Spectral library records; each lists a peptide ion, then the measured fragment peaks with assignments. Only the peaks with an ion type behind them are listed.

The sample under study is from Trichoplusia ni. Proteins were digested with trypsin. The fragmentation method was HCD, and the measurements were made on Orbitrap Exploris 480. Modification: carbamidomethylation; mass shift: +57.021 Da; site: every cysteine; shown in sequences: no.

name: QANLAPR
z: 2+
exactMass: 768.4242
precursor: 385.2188
mz: [158.094, 172.109, 175.120, 182.094, 183.078, 186.089, 200.105, 200.141, 228.136, 255.147, 272.173, 296.137, 297.121, 299.174, 326.186, 343.211, 376.216, 409.222, 410.205, 456.296, 480.261, 553.314, 570.340, 641.378]
y: [0.05, 0.29, 0.41, 0.34, 0.29, 0.05, 0.12, 0.10, 0.06, 0.40, 0.94, 0.14, 0.59, 0.06, 0.07, 0.94, 1.00, 0.10, 0.04, 0.51, 0.07, 0.25, 1.00, 0.35]
ann: ["y1-NH3", "a2", "y1", "b2-H2O", "b2-NH3", "internal-AN", "b2", "internal-NL-CO", "internal-NL", "y2-NH3", "y2", "b3-H2O", "b3-NH3", "internal-ANL", "y3-NH3", "y3", "precursor-H2O++", "b4-H2O", "b4-NH3", "y4", "b5-H2O", "y5-NH3", "y5", "y6"]
How sure: 99%

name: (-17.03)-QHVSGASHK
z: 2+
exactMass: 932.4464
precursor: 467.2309
mz: [129.103, 130.087, 147.114, 159.078, 221.105, 249.100, 266.164, 284.174, 320.175, 348.170, 435.205, 499.267, 563.260, 568.286, 586.299, 685.368]
y: [0.32, 0.12, 0.17, 0.07, 0.39, 1.00, 0.12, 0.13, 0.09, 0.20, 0.08, 0.17, 0.06, 0.09, 0.42, 0.24]
ann: ["y1-H2O", "y1-NH3", "y1", "internal-AS", "a2", "b2", "y2-H2O", "y2", "a3", "b3", "b4", "y5", "b6", "y6-H2O", "y6", "y7"]
How sure: 99%

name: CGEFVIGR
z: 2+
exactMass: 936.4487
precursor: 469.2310
mz: [120.082, 133.044, 158.094, 175.120, 190.066, 215.116, 218.061, 219.152, 232.142, 247.146, 249.125, 277.120, 319.109, 328.202, 329.095, 334.142, 345.226, 347.104, 433.211, 444.295, 460.226, 494.173, 591.365, 702.402, 720.408, 759.422, 777.430]
y: [0.29, 0.51, 0.04, 0.25, 0.23, 0.09, 0.51, 0.09, 0.42, 0.07, 0.04, 0.06, 0.06, 0.08, 0.05, 0.06, 0.54, 0.56, 0.04, 0.71, 0.06, 0.06, 1.00, 0.08, 0.54, 0.08, 0.65]
ann: ["imm(F)", "a1", "y1-NH3", "y1", "a2", "y2-NH3", "b2", "internal-FV-CO", "y2", "internal-FV", "internal-EF-CO", "internal-EF", "a3", "y3-NH3", "b3-H2O", "internal-GEF", "y3", "b3", "internal-GEFV", "y4", "precursor-H2O++", "b4", "y5", "y6-H2O", "y6", "y7-H2O", "y7"]
How sure: 99%